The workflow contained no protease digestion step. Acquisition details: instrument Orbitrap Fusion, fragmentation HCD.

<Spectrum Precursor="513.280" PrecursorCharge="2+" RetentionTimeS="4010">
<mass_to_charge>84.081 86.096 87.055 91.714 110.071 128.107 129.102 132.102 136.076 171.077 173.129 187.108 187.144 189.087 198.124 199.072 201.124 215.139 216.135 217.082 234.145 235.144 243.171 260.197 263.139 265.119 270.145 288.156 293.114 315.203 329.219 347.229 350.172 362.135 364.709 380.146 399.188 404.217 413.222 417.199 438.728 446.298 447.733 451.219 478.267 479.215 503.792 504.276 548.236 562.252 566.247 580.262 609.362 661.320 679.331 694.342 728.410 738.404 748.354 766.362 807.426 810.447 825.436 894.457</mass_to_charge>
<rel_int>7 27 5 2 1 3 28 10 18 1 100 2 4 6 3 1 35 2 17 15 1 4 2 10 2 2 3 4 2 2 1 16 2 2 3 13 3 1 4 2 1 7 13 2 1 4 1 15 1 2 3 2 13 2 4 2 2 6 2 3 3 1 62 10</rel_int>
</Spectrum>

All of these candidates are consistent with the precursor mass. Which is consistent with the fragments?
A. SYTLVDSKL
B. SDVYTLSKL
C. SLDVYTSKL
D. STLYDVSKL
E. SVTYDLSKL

E, peptide SVTYDLSKL. How many b and y ions does each candidate match? 7 for A, 8 for B, 10 for C, 10 for D and 12 for E.

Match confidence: near certain
Interpreted peaks: 84.081 [imm(K-NH3)], 86.096 [imm(L/I)], 132.102 [y(1)], 136.076 [imm(Y)], 187.108 [b(2)], 243.171 [y(2)-NH3], 260.197 [y(2)], 270.145 [b(3)-H2O], 288.156 [b(3)], 329.219 [y(3)-H2O], 347.229 [y(3)], 362.135 [int. TYD-H2O], 380.146 [int. TYD], 438.728 [b(8)-H2O++], 447.733 [b(8)++], 451.219 [b(4)], 479.215 [int. VTYD], 504.276 [precursor-H2O++], 548.236 [b(5)-H2O], 566.247 [b(5)], 661.320 [b(6)-H2O], 679.331 [b(6)], 738.404 [y(6)], 748.354 [b(7)-H2O], 766.362 [b(7)], 894.457 [b(8)]